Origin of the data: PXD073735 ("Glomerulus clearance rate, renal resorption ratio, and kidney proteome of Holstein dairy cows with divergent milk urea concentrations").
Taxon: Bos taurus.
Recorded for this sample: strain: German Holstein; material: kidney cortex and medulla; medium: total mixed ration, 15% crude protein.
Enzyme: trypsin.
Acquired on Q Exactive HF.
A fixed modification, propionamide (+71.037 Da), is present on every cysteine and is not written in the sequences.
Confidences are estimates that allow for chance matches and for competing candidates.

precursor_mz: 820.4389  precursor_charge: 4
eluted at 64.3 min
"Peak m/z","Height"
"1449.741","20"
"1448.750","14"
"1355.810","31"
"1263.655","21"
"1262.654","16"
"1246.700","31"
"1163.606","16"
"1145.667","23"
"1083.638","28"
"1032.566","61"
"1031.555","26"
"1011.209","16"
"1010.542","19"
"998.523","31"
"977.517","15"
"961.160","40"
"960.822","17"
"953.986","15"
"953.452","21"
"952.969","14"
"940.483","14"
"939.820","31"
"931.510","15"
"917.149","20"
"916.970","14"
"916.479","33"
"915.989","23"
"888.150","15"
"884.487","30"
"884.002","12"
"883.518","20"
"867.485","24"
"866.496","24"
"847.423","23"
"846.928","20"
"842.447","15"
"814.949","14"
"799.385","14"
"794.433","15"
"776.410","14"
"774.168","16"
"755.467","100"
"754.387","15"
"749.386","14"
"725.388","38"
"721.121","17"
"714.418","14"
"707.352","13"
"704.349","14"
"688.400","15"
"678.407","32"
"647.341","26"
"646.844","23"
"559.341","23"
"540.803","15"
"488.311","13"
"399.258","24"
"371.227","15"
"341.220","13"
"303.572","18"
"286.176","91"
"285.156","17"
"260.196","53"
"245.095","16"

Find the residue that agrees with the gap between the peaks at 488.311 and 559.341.
The match is alanine (A): gap 71.030, residue mass 71.037.

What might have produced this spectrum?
{"SVVLMSHLGRPDGVPM[Oxidation]PDKYSLQPVAVELK": 0.99}

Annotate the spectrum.
m/z 245.095: internal-PM[Oxidation]
m/z 260.196: y2
m/z 286.176: b3
m/z 371.227: y3-H2O
m/z 399.258: b4
m/z 488.311: y4
m/z 540.803: b10 2+
m/z 559.341: y5
m/z 646.844: b12 2+
m/z 647.341: b12 2+ M+1
m/z 754.387: b7
m/z 755.467: y7
m/z 842.447: y23 3+
m/z 846.928: b16 2+
m/z 847.423: b16 2+ M+1
m/z 866.496: y8-NH3
m/z 867.485: b8
m/z 883.518: y8
m/z 888.150: y24 3+
m/z 915.989: y16 2+
m/z 917.149: y25 3+
m/z 952.969: b18 2+
m/z 960.822: y26 3+
m/z 961.160: y26 3+ M+1
m/z 998.523: y27 3+
m/z 1031.555: y28 3+
m/z 1083.638: y10
m/z 1246.700: y11
m/z 1262.654: b23 2+
m/z 1448.750: b14

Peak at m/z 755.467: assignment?
The ion y7 accounts for m/z 755.467: the last 7 residues (PVAVELK), charge 1+.

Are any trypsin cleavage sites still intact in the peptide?
Missed after K19; count 1.

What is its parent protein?
Phosphoglycerate kinase 1 (PGK1, Q3T0P6), residues 57 to 86; it is shared, with other genes numbering 1.